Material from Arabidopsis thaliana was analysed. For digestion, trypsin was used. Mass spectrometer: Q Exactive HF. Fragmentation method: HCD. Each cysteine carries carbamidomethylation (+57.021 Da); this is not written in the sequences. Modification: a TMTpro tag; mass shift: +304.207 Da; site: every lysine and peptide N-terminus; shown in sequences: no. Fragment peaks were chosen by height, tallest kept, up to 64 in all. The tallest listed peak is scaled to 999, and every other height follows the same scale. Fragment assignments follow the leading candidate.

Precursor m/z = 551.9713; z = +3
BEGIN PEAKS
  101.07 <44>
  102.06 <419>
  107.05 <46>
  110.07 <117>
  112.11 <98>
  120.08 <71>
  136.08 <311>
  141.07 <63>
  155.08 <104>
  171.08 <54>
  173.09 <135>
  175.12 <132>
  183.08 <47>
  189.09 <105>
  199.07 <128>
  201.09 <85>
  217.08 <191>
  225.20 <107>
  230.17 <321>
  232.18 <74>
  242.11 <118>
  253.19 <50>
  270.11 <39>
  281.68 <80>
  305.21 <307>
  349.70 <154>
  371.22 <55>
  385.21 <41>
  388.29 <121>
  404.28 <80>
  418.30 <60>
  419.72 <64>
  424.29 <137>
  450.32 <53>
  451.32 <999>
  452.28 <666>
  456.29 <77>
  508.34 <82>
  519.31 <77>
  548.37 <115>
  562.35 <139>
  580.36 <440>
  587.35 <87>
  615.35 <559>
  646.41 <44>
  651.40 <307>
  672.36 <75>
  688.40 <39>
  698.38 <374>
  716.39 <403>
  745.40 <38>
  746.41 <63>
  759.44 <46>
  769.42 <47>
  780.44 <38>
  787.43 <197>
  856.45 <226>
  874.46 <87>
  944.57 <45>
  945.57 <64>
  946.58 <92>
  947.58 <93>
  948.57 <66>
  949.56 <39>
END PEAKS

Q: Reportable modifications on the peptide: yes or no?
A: Negative.

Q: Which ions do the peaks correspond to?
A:
ion	m/z
imm(E)	102.06
imm(F)	120.08
imm(Y)	136.08
int TA-18	155.08
int TA	173.09
int EA-18	183.08
int SE-28	189.09
int SE-18	199.07
int EA	201.09
int SE	217.08
y_2-18(2+)	281.68
intact tag	305.21
a_1	424.29
y_1	451.32
b_1	452.28
y_2-18	562.35
y_2	580.36
a_2	587.35
b_2	615.35
y_3	651.40
a_3	688.40
b_3-18	698.38
b_3	716.39
a_4	759.44
b_4-18	769.42
y_4	780.44
b_4	787.43
b_5-18	856.45
b_5	874.46

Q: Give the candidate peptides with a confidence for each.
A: FYTASEAEK
Match confidence: near certain

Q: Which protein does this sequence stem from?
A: 1,4-dihydroxy-2-naphthoyl-CoA synthase, peroxisomal (MENB, Q8GYN9), residues 241 to 249 (shared; other genes: 2).